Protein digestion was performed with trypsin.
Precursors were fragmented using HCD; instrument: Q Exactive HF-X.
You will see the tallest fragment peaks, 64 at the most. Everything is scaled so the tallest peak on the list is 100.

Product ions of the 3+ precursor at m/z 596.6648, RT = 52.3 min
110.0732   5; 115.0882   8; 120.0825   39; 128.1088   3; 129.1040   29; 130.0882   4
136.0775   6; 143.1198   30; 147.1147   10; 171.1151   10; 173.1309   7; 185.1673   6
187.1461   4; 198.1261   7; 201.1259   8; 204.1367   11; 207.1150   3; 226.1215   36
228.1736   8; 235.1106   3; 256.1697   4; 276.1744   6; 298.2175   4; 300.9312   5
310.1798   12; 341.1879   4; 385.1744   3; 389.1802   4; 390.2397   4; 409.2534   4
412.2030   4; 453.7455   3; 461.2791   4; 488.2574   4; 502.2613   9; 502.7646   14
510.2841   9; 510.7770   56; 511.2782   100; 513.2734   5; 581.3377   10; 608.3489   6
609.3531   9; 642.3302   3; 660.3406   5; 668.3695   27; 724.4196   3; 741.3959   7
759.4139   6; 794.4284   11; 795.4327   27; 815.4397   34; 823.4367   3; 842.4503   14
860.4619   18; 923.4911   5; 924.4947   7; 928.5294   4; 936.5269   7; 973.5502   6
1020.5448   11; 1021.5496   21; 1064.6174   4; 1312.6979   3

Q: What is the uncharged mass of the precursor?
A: (m/z − 1.00728) × 3 = 1786.973 Da.

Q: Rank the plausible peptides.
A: VTFKPDATIFSATVYK [0.99]

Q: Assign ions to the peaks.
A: 147.1147: y1, 310.1798: y2, 409.2534: y3, 581.3377: y5, 668.3695: y6, 815.4397: y7, 928.5294: y8, 1312.6979: y12, 794.4284: y14^2, 201.1259: b2, 759.4139: b7, 860.4619: b8, 973.5502: b9, 129.1040: y1-18, 130.0882: y1-17, 741.3959: b7-18, 842.4503: b8-18, 173.1309: a2, 341.1879: internal KPD, 385.1744: internal PDAT, 488.2574: internal FKPD, 120.0825: imm F, 136.0775: imm Y

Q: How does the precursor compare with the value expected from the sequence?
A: Calculated m/z: 596.6575; error: +12.3 ppm.

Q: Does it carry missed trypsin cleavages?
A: No missed sites.